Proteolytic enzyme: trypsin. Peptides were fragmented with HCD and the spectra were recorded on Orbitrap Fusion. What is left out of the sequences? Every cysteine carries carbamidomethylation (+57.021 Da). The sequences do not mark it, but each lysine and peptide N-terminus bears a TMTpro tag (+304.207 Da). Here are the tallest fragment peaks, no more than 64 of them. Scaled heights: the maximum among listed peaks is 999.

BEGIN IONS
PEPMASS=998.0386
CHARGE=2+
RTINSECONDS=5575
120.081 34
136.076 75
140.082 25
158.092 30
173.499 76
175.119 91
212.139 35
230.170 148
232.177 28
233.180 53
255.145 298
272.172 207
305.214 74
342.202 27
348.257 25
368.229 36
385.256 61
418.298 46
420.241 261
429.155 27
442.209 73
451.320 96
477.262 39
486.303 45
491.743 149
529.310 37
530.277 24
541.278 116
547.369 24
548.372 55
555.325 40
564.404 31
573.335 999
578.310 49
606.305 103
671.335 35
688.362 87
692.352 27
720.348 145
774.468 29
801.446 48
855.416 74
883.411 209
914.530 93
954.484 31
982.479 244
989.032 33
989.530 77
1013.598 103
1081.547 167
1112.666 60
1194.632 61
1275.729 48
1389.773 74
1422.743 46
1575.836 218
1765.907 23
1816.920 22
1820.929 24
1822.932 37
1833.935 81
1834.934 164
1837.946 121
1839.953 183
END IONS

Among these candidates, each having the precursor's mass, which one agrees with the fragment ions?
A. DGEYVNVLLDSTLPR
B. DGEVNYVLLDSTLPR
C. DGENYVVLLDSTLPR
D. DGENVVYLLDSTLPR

C, which is DGENYVVLLDSTLPR. Per candidate, the matched b and y ions number 19 for A, 19 for B, 22 for C and 19 for D.

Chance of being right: 99%
Peaks accounted for: imm(Y) (136.076), y1-NH3 (158.092), y1 (175.119), y2-NH3 (255.145), y2 (272.172), whole tag (305.214), internal LLD (342.202), y3-NH3 (368.229), y3 (385.256), b1 (420.241), b2 (477.262), y4 (486.303), y5-H2O (555.325), y5 (573.335), a3 (578.310), b3 (606.305), y6-NH3 (671.335), y6 (688.362), a4 (692.352), b4 (720.348), y7 (801.446), a5 (855.416), b5 (883.411), y8 (914.530), a6 (954.484), b6 (982.479), p-H2O++ (989.032), p-NH3++ (989.530), y9 (1013.598), b7 (1081.547), y10 (1112.666), b8 (1194.632), y11 (1275.729), y12 (1389.773), b10 (1422.743), y14 (1575.836)